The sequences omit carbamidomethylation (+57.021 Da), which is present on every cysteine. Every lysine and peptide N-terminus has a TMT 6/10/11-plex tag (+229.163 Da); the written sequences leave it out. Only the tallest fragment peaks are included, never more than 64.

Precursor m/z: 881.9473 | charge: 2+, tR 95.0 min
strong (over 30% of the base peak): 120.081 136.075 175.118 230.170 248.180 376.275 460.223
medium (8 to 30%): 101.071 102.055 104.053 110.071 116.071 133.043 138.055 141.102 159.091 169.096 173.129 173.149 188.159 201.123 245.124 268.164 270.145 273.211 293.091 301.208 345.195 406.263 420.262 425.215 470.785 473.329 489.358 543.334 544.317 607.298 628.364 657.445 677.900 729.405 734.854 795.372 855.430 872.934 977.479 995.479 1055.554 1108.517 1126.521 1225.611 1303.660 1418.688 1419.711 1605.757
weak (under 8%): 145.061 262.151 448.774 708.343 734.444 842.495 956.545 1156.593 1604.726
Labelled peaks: [(175.118, "y1+ +R"), (262.151, "y2+ +S"), (425.215, "y3+ +Y"), (855.430, "y7+"), (1055.554, "y9+ +SL"), (1156.593, "y10+ +T"), (1303.660, "y11+ +F"), (1418.688, "y12+ +D"), (345.195, "b1+ +D"), (460.223, "b2+ +D"), (607.298, "b3+ +F"), (708.343, "b4+ +T"), (795.372, "b5+ +S"), (995.479, "b7+ +LS"), (1126.521, "b8+ +M"), (1225.611, "b9+ +V"), (245.124, "y2-NH3+"), (977.479, "b7-H2O+"), (1108.517, "b8-H2O+"), (872.934, "precursor-H2O++"), (104.053, "imm(M)"), (120.081, "imm(F)"), (136.075, "imm(Y)"), (230.170, "whole tag")]
Candidates, best first:
1) DDFTSLSMVLYSR	99%
Precursor mass error: -0.6 ppm
Intensity explained: 45%
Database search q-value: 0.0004
Protein match: Vitamin D-binding protein (I7CT57)
Position in protein: 38-50
Precursor neutral mass: 1761.880 Da
Order not fixed by the main ion series: none

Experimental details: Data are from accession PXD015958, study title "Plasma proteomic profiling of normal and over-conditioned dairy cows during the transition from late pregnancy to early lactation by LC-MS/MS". Organism: Bos taurus. Sample details: strain: Holstein; material: blood plasma. Protein cleavage by trypsin. These spectra were measured on Q Exactive Plus.